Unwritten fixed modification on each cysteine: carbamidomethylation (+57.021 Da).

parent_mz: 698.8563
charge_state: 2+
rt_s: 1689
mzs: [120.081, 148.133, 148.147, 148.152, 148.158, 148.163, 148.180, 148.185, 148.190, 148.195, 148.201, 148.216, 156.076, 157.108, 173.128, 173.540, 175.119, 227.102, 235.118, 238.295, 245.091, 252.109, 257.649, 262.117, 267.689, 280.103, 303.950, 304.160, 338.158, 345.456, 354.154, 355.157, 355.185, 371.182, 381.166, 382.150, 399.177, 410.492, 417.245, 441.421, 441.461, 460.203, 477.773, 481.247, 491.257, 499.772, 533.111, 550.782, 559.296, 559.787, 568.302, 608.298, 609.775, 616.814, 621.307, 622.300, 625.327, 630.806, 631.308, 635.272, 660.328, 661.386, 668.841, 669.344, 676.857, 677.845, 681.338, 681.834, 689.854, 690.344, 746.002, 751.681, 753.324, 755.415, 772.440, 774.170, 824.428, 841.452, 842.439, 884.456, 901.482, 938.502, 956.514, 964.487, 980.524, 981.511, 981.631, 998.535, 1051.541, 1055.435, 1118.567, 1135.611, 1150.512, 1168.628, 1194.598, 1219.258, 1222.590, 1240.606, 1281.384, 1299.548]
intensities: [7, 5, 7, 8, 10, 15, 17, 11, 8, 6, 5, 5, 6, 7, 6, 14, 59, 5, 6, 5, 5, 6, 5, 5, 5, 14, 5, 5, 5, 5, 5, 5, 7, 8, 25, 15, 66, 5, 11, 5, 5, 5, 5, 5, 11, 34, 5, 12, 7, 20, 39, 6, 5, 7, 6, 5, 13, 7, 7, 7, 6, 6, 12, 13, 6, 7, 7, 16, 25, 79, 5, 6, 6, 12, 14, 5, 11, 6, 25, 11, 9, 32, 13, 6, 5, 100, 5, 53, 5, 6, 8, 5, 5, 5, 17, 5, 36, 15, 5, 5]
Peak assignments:
y1 +R	175.12
y2 +E	304.16
y3 +L	417.25
y6 +QAR	772.44
y7 +E	901.48
y8 +P	998.54
y8++	499.77
y9++ +H	568.30
y10++ +N	625.33
b2 +FN	262.12
b3 +H	399.18
b6 +PEQ	753.32
b10	1222.59
y1-H2O	157.11
y6-NH3	755.42
y7-NH3	884.46
y8-H2O	980.52
y8-NH3	981.51
y8-NH3++	491.26
y9-NH3	1118.57
y9-H2O++	559.30
y9-NH3++	559.79
y10-NH3++	616.81
b2-NH3	245.09
b3-H2O	381.17
b3-NH3	382.15
a3	371.18
a10	1194.60
parent-H2O++	689.85
parent-NH3++	690.34
internal PE	227.10
internal HP	235.12
internal NH	252.11
immonium F	120.08
Best hit: FNHPEQARLER
Assignment confidence: 99%
Elemental formula: C60H93N21O18
Calculated mass: 1395.7007 Da
Precursor mass error: -1.9 ppm
Intensity explained: 59%
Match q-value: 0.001
From protein: Kinesin-like protein KIF1C (KIF1C, O43896)
Location: 597-607
Protein's organism: Homo sapiens

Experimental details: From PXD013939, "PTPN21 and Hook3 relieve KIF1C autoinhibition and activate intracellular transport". Origin (species): Homo sapiens. Sample conditions: material: purified recombinant KIF1C-GFP; treatment: none (KIF1C alone); salt: 150 mM NaCl. The sample was digested using trypsin. For these measurements the instrument was Orbitrap Fusion.